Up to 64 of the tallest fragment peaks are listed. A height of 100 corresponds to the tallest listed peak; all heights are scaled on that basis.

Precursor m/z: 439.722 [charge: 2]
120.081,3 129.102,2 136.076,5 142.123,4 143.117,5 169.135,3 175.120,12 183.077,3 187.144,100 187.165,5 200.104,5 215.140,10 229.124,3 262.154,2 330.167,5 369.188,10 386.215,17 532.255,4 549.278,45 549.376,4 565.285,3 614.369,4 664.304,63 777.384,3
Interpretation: TIDYPNR
Confidence: almost certain, 99%
Elemental formula: C38H59N11O13; Calculated monoisotopic mass: 877.4294 Da; Bonds covered: 5 of 6; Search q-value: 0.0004; Organism: Homo sapiens; Measured neutral mass: 877.429 Da; Cleavage: one end was not made by the enzyme
Fragment ions:
| m/z | ion |
|---|---|
| 187.144 | a2 |
| 664.304 | y5 |
| 549.278 | y4 |
| 386.215 | y3 |
| 175.120 | y1 |
| 215.140 | b2 |
| 369.188 | y3-NH3 |
| 330.167 | b3 |
| 136.076 | imm. Y |
| 532.255 | y4-NH3 |
| 777.384 | y6 |

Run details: Sample species: Homo sapiens. The peptides come from proteins digested with trypsin. The mass spectrometer used was Orbitrap Exploris 480, with HCD as the fragmentation method.